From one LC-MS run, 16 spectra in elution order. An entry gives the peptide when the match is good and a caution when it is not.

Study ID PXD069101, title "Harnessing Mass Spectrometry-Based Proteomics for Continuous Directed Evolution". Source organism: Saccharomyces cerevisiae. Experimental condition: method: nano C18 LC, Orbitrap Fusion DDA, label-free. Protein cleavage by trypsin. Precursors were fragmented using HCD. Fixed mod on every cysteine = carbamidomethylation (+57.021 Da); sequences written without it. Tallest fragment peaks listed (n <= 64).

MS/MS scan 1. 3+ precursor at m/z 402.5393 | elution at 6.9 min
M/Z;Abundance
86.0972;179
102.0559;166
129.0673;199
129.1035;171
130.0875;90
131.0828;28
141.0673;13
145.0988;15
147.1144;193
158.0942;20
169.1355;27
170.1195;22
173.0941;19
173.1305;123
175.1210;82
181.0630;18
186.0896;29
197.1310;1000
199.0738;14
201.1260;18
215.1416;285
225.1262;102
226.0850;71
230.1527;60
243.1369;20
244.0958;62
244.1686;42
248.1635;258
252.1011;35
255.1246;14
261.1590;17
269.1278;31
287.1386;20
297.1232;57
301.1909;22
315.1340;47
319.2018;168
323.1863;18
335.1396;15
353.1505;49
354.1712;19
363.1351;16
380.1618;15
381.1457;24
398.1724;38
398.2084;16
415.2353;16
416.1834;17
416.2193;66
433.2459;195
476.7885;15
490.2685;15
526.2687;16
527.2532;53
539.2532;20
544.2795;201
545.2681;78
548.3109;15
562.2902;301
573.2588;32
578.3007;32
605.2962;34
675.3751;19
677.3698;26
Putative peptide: no reliable match

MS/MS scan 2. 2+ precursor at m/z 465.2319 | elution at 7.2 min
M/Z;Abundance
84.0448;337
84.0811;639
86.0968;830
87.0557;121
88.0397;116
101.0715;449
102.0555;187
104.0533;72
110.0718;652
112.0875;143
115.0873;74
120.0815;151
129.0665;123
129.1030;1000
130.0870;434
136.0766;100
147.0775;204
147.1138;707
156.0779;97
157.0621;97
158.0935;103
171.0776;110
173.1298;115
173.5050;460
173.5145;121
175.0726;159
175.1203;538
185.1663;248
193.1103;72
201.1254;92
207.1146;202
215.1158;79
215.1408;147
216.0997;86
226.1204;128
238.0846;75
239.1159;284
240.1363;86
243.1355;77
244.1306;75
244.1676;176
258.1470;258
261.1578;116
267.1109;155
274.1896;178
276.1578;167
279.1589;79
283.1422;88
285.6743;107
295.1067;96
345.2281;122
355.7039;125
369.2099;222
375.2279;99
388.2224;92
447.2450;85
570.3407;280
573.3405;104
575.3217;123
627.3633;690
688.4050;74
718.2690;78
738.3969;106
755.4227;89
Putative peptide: HEFGSQPK
Confidence: 90%
Elemental formula: C41H60N12O13
Mass error: +9.6 ppm
Explained intensity: 38%
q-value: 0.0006
Taxon: Saccharomyces cerevisiae
Ion assignments: 129.1030 = y1-H2O; 147.1138 = y1; 110.0718 = imm. H; 84.0811 = imm. K-NH3; 101.0715 = imm. Q; 130.0870 = y1-NH3; 84.0448 = imm. E-H2O; 239.1159 = a2; 102.0555 = imm. E; 244.1676 = y2; 267.1109 = b2; 120.0815 = imm. F

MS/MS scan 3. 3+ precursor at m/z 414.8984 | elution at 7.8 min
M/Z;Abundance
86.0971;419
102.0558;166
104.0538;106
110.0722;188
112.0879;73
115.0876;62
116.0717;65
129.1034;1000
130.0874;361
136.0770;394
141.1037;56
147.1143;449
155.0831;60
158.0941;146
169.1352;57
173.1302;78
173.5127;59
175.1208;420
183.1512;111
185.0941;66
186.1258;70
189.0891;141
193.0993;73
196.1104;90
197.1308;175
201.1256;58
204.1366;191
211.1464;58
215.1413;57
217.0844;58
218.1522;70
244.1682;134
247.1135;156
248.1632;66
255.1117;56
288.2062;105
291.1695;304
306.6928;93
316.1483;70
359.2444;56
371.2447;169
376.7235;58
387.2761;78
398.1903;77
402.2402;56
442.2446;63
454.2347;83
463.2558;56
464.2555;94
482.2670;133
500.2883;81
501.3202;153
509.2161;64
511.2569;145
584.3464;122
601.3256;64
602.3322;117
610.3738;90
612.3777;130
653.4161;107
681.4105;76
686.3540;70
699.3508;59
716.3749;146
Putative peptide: unidentified

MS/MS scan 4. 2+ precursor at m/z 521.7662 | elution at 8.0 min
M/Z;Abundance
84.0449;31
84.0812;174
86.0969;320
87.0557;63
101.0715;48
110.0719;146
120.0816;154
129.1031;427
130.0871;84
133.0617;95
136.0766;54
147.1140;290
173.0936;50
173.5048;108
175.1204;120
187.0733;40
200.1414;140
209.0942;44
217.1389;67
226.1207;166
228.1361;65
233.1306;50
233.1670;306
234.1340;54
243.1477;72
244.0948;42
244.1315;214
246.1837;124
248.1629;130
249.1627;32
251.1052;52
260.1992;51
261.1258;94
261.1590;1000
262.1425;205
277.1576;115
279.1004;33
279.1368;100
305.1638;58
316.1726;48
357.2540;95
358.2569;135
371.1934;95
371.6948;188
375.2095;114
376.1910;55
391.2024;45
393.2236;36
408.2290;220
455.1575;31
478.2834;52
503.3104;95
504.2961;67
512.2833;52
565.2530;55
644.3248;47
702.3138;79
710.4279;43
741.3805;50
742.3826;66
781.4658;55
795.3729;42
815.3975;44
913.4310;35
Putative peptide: NLLHSDDTK
Confidence: 99%
Elemental formula: C43H71N13O17
Mass error: +8.4 ppm
Explained intensity: 30%
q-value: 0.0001
Taxon: Saccharomyces cerevisiae
Ion assignments: 129.1031 = y1-H2O; 86.0969 = imm. L/I; 147.1140 = y1; 84.0812 = imm. K-NH3; 110.0719 = imm. H; 200.1414 = a2; 248.1629 = y2; 130.0871 = y1-NH3; 702.3138 = y6; 228.1361 = b2; 87.0557 = a1; 565.2530 = y5; 478.2834 = b4; 815.3975 = y7; 795.3729 = b7; 455.1575 = int. HSDD

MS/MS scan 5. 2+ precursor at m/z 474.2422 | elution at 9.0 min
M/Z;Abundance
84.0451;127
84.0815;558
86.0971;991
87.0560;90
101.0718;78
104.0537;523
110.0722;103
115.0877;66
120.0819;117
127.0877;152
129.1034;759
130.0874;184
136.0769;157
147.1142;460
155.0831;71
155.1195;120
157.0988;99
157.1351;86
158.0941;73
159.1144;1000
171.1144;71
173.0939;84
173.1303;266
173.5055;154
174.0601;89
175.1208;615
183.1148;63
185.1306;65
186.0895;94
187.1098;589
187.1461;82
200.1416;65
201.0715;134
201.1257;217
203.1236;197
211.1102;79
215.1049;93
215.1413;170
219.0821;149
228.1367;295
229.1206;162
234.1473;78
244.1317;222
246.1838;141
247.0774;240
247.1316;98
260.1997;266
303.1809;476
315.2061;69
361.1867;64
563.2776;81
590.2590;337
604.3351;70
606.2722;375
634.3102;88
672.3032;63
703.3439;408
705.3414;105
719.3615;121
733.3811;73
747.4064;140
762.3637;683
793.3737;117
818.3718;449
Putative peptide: DVVAVDDSK
Confidence: 90%
Elemental formula: C39H66N10O17
Mass error: +9.6 ppm
Explained intensity: 21%
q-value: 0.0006
Taxon: Saccharomyces cerevisiae
Ion assignments: 129.1034 = y1-H2O; 187.1098 = a2; 84.0815 = imm. K-NH3; 147.1142 = y1; 130.0874 = y1-NH3; 215.1049 = b2; 634.3102 = y6; 563.2776 = y5; 234.1473 = y2; 733.3811 = y7
Looks chimeric with: MDLDNGER (2+, m/z 475.21): 175.1208 = y1; 247.0774 = b2; 361.1867 = y3; 590.2590 = y5; 703.3439 = y6; 818.3718 = y7

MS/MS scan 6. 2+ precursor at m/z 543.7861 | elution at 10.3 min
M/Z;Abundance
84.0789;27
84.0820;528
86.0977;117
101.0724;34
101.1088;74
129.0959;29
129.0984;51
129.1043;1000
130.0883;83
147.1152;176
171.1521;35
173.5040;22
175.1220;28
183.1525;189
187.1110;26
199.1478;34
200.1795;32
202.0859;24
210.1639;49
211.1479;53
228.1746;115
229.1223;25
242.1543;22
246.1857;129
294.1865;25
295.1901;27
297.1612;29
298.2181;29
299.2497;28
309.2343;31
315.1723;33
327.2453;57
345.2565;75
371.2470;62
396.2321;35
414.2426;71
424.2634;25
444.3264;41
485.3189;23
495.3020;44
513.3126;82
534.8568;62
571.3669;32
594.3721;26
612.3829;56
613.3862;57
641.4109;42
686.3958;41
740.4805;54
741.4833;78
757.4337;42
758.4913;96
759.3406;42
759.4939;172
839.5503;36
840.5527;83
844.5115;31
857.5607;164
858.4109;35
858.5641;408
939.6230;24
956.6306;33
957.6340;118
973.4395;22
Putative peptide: SNQADSLPVR
Confidence: 90%
Elemental formula: C44H75N15O17
Mass error: +10.2 ppm
Explained intensity: 7%
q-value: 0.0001
Taxon: Saccharomyces cerevisiae
Ion assignments: 86.0977 = imm. L/I; 371.2470 = y3; 757.4337 = y7; 686.3958 = y6; 101.0724 = imm. Q; 571.3669 = y5; 175.1220 = y1; 202.0859 = b2

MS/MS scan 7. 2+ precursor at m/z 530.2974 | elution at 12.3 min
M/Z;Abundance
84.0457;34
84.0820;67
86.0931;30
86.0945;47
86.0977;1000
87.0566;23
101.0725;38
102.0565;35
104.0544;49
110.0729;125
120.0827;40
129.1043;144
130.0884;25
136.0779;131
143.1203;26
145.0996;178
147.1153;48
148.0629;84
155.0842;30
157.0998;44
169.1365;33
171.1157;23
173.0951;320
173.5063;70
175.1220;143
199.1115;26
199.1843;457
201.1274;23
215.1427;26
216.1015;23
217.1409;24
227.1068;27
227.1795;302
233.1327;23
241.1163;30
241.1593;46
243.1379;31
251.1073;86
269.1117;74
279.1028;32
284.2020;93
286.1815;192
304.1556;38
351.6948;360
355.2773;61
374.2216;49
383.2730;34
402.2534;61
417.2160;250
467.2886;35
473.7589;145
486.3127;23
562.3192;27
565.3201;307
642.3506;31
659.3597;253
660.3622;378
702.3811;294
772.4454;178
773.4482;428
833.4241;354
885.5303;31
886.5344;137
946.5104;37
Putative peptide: LLMHYQVR
Confidence: 99%
Elemental formula: C48H78N14O11S
Mass error: +10.1 ppm
Explained intensity: 54%
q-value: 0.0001
Taxon: Saccharomyces cerevisiae
Ion assignments: 86.0977 = imm. L/I; 199.1843 = a2; 351.6948 = y5 2+; 833.4241 = y6; 565.3201 = y4; 227.1795 = b2; 702.3811 = y5; 417.2160 = y6 2+; 473.7589 = y7 2+; 175.1220 = y1; 136.0779 = imm. Y; 110.0729 = imm. H; 269.1117 = int. MH; 402.2534 = y3; 104.0544 = imm. M; 101.0725 = imm. Q; 946.5104 = y7; 84.0457 = imm. Q-NH3; 241.1163 = int. MH-CO

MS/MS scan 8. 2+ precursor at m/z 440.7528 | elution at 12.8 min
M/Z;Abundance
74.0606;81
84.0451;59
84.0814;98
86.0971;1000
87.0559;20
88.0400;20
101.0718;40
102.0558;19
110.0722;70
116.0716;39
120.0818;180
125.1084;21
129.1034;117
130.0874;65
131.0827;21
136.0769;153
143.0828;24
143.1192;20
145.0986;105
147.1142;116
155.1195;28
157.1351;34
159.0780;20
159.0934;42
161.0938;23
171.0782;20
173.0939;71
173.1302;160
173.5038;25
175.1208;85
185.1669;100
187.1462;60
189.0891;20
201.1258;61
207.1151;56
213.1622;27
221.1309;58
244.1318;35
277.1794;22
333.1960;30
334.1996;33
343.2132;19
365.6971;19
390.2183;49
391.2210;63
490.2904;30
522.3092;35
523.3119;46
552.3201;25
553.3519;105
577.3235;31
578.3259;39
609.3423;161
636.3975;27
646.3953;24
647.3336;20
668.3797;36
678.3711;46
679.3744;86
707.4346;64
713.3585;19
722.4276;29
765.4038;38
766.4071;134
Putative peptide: SALYSALR
Confidence: 45%
Close rivals: GTIGITYR (10%)
Ion assignments for the first candidate: 86.0971 = imm. L/I; 609.3423 = y5; 136.0769 = imm. Y; 175.1208 = y1; 722.4276 = y6; 131.0827 = a2; 159.0780 = b2

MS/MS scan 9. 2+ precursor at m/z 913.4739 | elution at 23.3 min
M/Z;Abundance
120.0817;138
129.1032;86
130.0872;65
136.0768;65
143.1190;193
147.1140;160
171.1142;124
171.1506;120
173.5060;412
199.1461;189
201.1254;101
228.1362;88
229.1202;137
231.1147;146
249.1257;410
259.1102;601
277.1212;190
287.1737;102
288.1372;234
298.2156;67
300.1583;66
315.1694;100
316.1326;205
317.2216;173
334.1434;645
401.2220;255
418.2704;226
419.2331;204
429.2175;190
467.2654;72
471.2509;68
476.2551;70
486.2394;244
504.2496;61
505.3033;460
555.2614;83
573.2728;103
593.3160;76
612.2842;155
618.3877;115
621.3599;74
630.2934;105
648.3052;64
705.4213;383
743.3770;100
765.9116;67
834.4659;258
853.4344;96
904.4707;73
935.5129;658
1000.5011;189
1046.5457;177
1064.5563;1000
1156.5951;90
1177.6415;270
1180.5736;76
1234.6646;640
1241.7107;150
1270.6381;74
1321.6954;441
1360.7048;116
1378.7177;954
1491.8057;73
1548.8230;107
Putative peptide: VVVEENGVFSNQFMVK
Confidence: 90%
Elemental formula: C82H128N20O25S
Mass error: +13.8 ppm
Explained intensity: 10%
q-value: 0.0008
Taxon: Saccharomyces cerevisiae
Ion assignments: 1000.5011 = y8; 199.1461 = b2; 147.1140 = y1; 120.0817 = imm. F; 171.1506 = a2; 853.4344 = y7; 1156.5951 = y10; 129.1032 = y1-H2O; 1270.6381 = y11; 904.4707 = p-H2O 2+; 298.2156 = b3; 130.0872 = y1-NH3

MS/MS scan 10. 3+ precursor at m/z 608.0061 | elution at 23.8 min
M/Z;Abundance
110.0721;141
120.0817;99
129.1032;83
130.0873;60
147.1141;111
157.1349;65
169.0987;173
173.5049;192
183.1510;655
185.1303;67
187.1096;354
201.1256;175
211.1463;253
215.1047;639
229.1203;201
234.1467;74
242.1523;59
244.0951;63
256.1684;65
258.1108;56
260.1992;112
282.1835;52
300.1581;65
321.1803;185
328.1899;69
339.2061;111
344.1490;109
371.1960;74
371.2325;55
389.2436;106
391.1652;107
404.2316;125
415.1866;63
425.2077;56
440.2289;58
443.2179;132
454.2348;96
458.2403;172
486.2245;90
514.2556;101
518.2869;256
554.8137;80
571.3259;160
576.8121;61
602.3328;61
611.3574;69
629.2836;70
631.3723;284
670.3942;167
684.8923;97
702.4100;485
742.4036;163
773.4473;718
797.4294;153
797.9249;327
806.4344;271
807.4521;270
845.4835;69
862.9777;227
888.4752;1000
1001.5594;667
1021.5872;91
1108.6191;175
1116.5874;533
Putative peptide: PLQDFLSTLHVIHSSK
Confidence: 90%
Elemental formula: C83H132N22O24
Mass error: +9.9 ppm
Explained intensity: 39%
Ion assignments: 183.1510 = a2; 797.9249 = y14-NH3 2+; 806.4344 = y14 2+; 807.4521 = y7; 211.1463 = b2; 862.9777 = y15 2+; 321.1803 = y3; 1108.6191 = y10; 458.2403 = y4; 670.3942 = y6; 742.4036 = y13 2+; 571.3259 = y5; 797.4294 = y14-H2O 2+; 110.0721 = imm. H; 404.2316 = y7 2+; 147.1141 = y1; 339.2061 = b3; 391.1652 = int. QDF; 120.0817 = imm. F; 684.8923 = y12 2+; 454.2348 = b4; 1021.5872 = y9; 129.1032 = y1-H2O; 554.8137 = y10 2+; 234.1467 = y2; 611.3574 = y11 2+; 602.3328 = p-NH3 3+; 576.8121 = b10 2+; 130.0873 = y1-NH3; 440.2289 = y4-H2O
Looks chimeric with: VDLDAAIEELK (2+, m/z 608.33): 215.1047 = b2; 260.1992 = y2; 328.1899 = b3; 389.2436 = y3; 443.2179 = b4; 514.2556 = b5; 518.2869 = y4; 631.3723 = y5; 702.4100 = y6; 773.4473 = y7; 888.4752 = y8; 1001.5594 = y9; 1116.5874 = y10

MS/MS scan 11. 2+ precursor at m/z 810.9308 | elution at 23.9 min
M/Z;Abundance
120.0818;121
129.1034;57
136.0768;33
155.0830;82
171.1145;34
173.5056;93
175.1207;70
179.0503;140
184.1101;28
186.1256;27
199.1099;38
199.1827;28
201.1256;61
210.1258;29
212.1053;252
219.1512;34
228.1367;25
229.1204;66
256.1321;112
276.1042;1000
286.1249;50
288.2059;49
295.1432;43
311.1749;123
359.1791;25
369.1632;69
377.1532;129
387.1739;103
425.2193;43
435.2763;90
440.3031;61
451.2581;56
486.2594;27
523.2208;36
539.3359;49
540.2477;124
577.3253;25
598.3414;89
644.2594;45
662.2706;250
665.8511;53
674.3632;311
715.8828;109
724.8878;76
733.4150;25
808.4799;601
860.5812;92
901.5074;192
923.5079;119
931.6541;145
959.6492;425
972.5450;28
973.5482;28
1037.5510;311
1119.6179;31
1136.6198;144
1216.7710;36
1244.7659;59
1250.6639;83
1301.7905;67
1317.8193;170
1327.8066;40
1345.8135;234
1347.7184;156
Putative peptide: ATTPNVNDPIYFLR
Confidence: 99%
Elemental formula: C74H113N19O22
Mass error: +10.0 ppm
Explained intensity: 39%
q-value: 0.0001
Taxon: Saccharomyces cerevisiae
Ion assignments: 808.4799 = y6; 674.3632 = y11 2+; 1037.5510 = y8; 1347.7184 = y11; 1136.6198 = y9; 540.2477 = int. PNVND; 311.1749 = int. PNV; 120.0818 = imm. F; 923.5079 = y7; 256.1321 = b3-H2O; 715.8828 = y12-H2O 2+; 435.2763 = y3; 598.3414 = y4; 1250.6639 = y10; 155.0830 = b2-H2O; 724.8878 = y12 2+; 175.1207 = y1; 665.8511 = y11-NH3 2+; 288.2059 = y2; 425.2193 = int. PNVN; 136.0768 = imm. Y

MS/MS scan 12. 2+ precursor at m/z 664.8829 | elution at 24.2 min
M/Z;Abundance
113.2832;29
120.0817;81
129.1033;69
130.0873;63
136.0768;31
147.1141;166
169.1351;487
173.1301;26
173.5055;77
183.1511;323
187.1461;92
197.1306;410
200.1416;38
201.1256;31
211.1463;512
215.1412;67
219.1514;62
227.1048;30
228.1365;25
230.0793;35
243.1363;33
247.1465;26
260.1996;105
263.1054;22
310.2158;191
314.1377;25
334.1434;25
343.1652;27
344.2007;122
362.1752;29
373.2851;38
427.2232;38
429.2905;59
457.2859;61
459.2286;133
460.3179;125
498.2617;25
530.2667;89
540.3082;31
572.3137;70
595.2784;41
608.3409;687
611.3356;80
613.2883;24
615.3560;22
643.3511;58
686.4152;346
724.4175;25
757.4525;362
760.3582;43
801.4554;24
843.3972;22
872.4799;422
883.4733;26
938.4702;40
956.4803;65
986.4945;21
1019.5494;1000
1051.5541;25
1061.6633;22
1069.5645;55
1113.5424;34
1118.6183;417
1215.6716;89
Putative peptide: LPVFDAPESLIK
Confidence: 99%
Elemental formula: C63H101N13O18
Mass error: +9.4 ppm
Explained intensity: 89%
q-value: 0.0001
Taxon: Saccharomyces cerevisiae
Ion assignments: 1019.5494 = y9; 608.3409 = y11 2+; 211.1463 = b2; 169.1351 = int. PV-CO; 872.4799 = y8; 1118.6183 = y10; 197.1306 = int. PV; 757.4525 = y7; 686.4152 = y6; 183.1511 = a2; 310.2158 = b3; 147.1141 = y1; 459.2286 = int. PVFD; 460.3179 = y4; 344.2007 = int. PVF; 260.1996 = y2; 1215.6716 = y11; 530.2667 = int. PVFDA; 120.0817 = imm. F; 572.3137 = b5; 129.1033 = y1-H2O; 956.4803 = b9; 130.0873 = y1-NH3; 219.1514 = int. VF-CO; 457.2859 = b4; 429.2905 = a4; 643.3511 = b6; 1069.5645 = b10; 938.4702 = b9-H2O; 427.2232 = int. PESL; 373.2851 = y3; 540.3082 = int. PESLI; 201.1256 = int. SL; 227.1048 = int. PE; 362.1752 = int. VFD; 173.1301 = int. SL-CO; 247.1465 = int. VF; 334.1434 = int. FDA; 314.1377 = int. PES; 1051.5541 = b10-H2O; 615.3560 = a6; 263.1054 = int. FD

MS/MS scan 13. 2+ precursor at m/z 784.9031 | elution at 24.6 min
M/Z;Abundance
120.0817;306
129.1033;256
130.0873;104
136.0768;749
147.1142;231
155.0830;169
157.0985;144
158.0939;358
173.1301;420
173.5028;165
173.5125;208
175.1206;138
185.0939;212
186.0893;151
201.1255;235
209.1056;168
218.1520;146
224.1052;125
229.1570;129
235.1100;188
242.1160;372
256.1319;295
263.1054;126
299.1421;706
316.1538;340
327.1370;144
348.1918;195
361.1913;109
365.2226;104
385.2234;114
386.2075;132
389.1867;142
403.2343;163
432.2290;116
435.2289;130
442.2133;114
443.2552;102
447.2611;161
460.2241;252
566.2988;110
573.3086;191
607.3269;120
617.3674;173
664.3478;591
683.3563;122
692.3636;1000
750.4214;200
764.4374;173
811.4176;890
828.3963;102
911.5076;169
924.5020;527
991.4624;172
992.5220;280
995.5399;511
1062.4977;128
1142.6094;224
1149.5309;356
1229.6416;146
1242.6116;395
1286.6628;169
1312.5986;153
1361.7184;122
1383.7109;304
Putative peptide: NAPGSFALFGGNAFAK
Confidence: 99%
Elemental formula: C73H105N19O20
Mass error: +8.5 ppm
Explained intensity: 52%
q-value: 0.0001
Taxon: Saccharomyces cerevisiae
Ion assignments: 692.3636 = y14 2+; 811.4176 = y8; 664.3478 = y7; 924.5020 = y9; 995.5399 = y10; 242.1160 = int. PGS; 158.0939 = a2; 120.0817 = imm. F; 1383.7109 = y14; 129.1033 = y1-H2O; 460.2241 = int. PGSFA; 201.1255 = y2-NH3; 147.1142 = y1; 1142.6094 = y11; 348.1918 = y3-NH3; 573.3086 = int. PGSFAL; 235.1100 = int. SF; 1286.6628 = y13; 155.0830 = int. PG; 186.0893 = b2; 1229.6416 = y12; 218.1520 = y2; 389.1867 = int. PGSF; 224.1052 = int. PGS-H2O; 683.3563 = y14-H2O 2+; 607.3269 = y6; 130.0873 = y1-NH3; 365.2226 = y3
Looks chimeric with: SPAYSAYFDYLDR (2+, m/z 784.36): 175.1206 = y1; 185.0939 = b2; 256.1319 = b3; 403.2343 = y3; 566.2988 = y4; 828.3963 = y6; 991.4624 = y7; 1062.4977 = y8; 1149.5309 = y9; 1312.5986 = y10

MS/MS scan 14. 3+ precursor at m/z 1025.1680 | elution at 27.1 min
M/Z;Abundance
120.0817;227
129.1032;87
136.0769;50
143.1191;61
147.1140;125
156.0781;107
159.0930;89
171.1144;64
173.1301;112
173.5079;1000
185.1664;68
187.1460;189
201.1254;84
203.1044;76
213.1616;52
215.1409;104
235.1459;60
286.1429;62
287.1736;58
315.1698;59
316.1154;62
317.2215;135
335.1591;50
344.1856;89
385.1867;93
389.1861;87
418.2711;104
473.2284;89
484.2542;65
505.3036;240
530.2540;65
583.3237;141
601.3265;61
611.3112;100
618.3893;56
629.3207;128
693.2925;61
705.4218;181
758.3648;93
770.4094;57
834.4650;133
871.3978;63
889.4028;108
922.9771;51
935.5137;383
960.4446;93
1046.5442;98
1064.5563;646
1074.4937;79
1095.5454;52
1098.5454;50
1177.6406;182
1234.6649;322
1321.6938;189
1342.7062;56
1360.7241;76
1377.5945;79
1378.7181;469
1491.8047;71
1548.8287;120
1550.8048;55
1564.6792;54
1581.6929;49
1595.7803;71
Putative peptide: no confident match

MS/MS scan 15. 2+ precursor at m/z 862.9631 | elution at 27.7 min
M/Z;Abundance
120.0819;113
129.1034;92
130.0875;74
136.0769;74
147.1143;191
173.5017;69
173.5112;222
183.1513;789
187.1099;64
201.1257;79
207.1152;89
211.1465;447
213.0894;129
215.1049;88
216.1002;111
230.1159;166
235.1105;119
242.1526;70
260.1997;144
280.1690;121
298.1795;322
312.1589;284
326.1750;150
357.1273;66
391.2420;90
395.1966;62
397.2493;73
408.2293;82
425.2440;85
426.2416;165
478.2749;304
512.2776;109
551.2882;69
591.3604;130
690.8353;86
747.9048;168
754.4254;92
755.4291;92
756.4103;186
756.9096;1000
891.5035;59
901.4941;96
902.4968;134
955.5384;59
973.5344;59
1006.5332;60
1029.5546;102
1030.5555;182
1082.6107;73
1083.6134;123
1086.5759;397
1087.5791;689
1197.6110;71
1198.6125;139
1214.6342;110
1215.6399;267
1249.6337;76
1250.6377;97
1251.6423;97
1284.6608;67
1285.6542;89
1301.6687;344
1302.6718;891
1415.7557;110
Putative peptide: unassigned

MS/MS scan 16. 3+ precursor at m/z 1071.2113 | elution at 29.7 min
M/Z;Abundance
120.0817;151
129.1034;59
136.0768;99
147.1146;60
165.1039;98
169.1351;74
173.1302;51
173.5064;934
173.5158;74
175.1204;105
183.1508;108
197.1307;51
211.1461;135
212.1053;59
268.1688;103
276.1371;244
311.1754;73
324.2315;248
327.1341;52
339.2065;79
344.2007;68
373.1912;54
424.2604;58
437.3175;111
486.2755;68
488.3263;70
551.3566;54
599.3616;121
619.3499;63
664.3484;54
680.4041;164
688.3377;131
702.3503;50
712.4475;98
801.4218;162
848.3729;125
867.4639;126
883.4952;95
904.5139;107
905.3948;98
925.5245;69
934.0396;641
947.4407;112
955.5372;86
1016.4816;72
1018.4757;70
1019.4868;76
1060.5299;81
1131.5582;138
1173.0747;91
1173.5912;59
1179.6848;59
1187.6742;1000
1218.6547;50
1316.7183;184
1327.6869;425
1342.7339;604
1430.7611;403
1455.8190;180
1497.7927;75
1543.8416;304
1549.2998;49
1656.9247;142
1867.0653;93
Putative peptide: not identified